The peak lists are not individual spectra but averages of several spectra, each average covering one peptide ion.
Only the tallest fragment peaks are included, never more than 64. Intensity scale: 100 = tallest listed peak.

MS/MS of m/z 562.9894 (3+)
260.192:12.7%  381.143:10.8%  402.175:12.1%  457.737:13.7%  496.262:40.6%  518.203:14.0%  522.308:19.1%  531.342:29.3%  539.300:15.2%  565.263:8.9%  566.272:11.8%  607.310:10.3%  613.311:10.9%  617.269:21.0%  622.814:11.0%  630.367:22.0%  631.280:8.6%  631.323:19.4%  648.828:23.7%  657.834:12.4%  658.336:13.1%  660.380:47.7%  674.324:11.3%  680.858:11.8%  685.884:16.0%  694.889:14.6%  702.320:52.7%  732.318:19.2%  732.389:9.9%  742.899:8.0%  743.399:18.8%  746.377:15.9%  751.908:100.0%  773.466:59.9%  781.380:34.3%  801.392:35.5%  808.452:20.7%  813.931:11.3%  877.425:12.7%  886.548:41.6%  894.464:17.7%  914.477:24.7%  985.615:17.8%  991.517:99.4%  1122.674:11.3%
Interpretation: ALNEHHVLLEGTLLK (secure, 99%)
Mods: none
Formula: C76H127N21O22
Calculated mass: 1685.9465 Da
Taxon: Zea mays
Stretches of unproven order: L14-K15
Peak annotations:
- y13^2, 751.908
- y7, 773.466
- b6, 702.320
- y6, 660.380
- y8, 886.548
- b7, 801.392
- y5, 531.342
- b8, 914.477
- b12-18^2, 648.828
- y11^2, 630.367
- y14^2, 808.452
- y13-17^2, 743.399
- y9, 985.615
- y12-18^2, 685.884
- y14^3, 539.300
- y12^2, 694.889
- internal NEHH, 518.203
- b8^2, 457.737
- b12^2 iso1, 658.336
- y2, 260.192
- b12^2, 657.834
- a6, 674.324
- y10, 1122.674
- internal NEH, 381.143
- b11^2, 607.310
- b5, 565.263
- y13-18^2, 742.899

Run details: The sample comes from Zea mays. Fragmentation = CID.